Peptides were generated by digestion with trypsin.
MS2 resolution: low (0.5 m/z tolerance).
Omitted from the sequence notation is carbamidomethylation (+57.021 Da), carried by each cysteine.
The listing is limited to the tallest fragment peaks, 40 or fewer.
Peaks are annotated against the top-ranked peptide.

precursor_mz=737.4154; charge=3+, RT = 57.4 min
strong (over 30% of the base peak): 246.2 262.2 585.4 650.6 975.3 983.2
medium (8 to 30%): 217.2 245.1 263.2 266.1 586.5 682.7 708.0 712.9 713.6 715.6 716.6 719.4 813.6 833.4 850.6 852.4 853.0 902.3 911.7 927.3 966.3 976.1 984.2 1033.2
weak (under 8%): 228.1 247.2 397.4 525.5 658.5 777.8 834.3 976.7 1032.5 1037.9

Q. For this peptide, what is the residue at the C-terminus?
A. Lysine, symbol K.

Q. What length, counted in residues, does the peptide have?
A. It has 20 residues.

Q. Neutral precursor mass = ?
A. 2209.224 Da [(m/z − 1.00728) × 3].

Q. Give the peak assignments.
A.
246.2	y2
585.4	y5
713.6	y6
850.6	y7
712.9	y13^2+
975.3	y18^2+
650.6	y18^3+
262.2	b2
658.5	b6
813.6	b15^2+
983.2	b18^2+
228.1	y2-H2O
966.3	y18-H2O^2+
853.0	b16-H2O^2+
245.1	b2-NH3 or y4^2+
833.4	y15^2+ or y7-NH3
586.5	y5 13C

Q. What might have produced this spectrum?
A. FNPSVLKDSALSTHKPIEVK
ID confidence: 0.90
Lower-ranked matches: none

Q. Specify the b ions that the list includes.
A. b2, b6, b15 and b18.

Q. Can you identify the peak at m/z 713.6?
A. What appears at m/z 713.6 is y6, namely the last 6 residues (KPIEVK), charge 1+.

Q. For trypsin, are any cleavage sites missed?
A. 1, located after K7.